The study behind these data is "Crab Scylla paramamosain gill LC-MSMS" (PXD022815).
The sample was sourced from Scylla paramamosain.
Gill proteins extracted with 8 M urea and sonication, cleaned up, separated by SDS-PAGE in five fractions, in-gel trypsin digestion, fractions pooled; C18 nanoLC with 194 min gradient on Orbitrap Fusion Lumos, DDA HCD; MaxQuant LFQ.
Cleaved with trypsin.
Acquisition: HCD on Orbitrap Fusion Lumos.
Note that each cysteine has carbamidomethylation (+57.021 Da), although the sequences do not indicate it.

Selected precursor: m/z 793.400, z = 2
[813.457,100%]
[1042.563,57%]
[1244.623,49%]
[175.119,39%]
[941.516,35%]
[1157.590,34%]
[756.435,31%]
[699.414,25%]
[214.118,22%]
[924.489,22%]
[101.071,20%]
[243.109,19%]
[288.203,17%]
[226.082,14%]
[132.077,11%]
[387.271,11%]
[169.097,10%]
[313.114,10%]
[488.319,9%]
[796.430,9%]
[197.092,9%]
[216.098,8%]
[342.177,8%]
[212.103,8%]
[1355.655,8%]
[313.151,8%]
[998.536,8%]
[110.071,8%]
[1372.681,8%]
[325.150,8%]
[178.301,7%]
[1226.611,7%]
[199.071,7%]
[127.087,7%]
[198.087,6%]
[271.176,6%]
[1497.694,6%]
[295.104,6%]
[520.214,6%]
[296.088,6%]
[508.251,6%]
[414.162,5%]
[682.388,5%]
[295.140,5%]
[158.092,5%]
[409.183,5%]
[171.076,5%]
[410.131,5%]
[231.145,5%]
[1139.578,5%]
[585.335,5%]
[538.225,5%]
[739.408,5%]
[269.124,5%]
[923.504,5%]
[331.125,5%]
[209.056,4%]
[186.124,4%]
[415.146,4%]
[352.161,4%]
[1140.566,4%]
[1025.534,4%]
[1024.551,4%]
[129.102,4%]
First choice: VNQSDTQGGPNTVLR (prob. 99%)
Intensity explained: 81%; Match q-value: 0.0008; Protein: RRM domain-containing protein (O3P69_020050, A0AAW0TKU6); Protein positions: 267-281; Neutral mass: 1584.785 Da; Order taken from the database: V1-N2, P10-N11
What each peak is:
[813.457,100%] y(8)
[1042.563,57%] y(10)
[1244.623,49%] y(12)
[175.119,39%] y(1)
[941.516,35%] y(9)
[1157.590,34%] y(11)
[756.435,31%] y(7)
[699.414,25%] y(6)
[214.118,22%] b(2)
[924.489,22%] y(9)-NH3
[101.071,20%] immonium Q
[243.109,19%] NQ internal
[288.203,17%] y(2)
[226.082,14%] unassigned
[132.077,11%] unassigned
[387.271,11%] y(3)
[169.097,10%] unassigned
[313.114,10%] QSD-H2O internal
[488.319,9%] y(4)
[796.430,9%] y(8)-NH3
[197.092,9%] b(2)-NH3
[216.098,8%] QS internal
[342.177,8%] b(3)
[212.103,8%] PN internal
[1355.655,8%] y(13)-NH3
[313.151,8%] PNT internal
[998.536,8%] unassigned
[110.071,8%] unassigned
[1372.681,8%] y(13)
[325.150,8%] b(3)-NH3
[178.301,7%] unassigned
[1226.611,7%] y(12)-H2O
[199.071,7%] unassigned
[127.087,7%] unassigned
[198.087,6%] QS-H2O internal
[271.176,6%] y(2)-NH3
[1497.694,6%] unassigned
[295.104,6%] unassigned
[520.214,6%] unassigned
[296.088,6%] unassigned
[508.251,6%] unassigned
[414.162,5%] unassigned
[682.388,5%] y(6)-NH3
[295.140,5%] PNT-H2O internal
[158.092,5%] y(1)-NH3
[409.183,5%] unassigned
[171.076,5%] unassigned
[410.131,5%] unassigned
[231.145,5%] unassigned
[1139.578,5%] y(11)-H2O
[585.335,5%] y(5)-NH3
[538.225,5%] unassigned
[739.408,5%] y(7)-NH3
[269.124,5%] GPN internal
[923.504,5%] y(9)-H2O
[331.125,5%] QSD internal
[209.056,4%] unassigned
[186.124,4%] a(2)
[415.146,4%] unassigned
[352.161,4%] unassigned
[1140.566,4%] y(11)-NH3
[1025.534,4%] y(10)-NH3
[1024.551,4%] y(10)-H2O
[129.102,4%] unassigned